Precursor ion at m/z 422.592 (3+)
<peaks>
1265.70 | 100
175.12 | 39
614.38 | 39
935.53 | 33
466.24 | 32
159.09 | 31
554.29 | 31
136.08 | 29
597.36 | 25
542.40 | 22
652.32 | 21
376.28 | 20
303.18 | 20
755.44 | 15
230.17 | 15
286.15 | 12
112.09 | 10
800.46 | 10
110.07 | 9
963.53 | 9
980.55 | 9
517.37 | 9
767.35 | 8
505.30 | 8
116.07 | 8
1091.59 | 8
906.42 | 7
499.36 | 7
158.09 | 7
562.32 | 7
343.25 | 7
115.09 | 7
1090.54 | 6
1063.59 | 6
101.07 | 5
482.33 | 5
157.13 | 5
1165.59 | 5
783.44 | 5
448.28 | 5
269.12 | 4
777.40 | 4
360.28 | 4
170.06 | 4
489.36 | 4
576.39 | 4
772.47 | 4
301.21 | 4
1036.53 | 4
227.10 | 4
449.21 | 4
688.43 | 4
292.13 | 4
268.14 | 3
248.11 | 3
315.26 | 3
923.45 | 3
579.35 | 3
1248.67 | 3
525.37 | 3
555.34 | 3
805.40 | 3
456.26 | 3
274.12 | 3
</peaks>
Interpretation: [+229.1629]-AFGGQSLK[+229.1629]
Chance of being right: 90%
PTMs: a TMT 6/10/11-plex tag on the N-terminus and a TMT 6/10/11-plex tag on K8
Molecular formula: C52[13C]8H98N12[15N]2O15
Theoretical neutral mass: 1264.7545 Da
Share of listed intensity explained: 10%
Cleavages seen: 7 of 7
Protein: Succinate dehydrogenase [ubiquinone] flavoprotein subunit, mitochondrial (SDHA, P31040)
Organism: Homo sapiens
Precursor neutral mass: 1264.754 Da
Peak assignments: 101.07 (Q immonium), 230.17 (tag ion), 301.21 (b1), 376.28 (y1), 448.28 (b2), 489.36 (y2), 505.30 (b3), 562.32 (b4), 576.39 (y3), 777.40 (b6)

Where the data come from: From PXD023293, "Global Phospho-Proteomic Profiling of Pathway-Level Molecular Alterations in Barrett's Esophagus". The sample comes from Homo sapiens. Conditions of this sample: material: esophageal biopsy; multiplexed: Barrett's esophagus, paired adjacent normal and non-Barrett's control biopsies. Digestion protease: trypsin. Data acquired on Q Exactive HF-X. Fragment peaks have been charge-reduced to 1+ wherever their charge could be determined.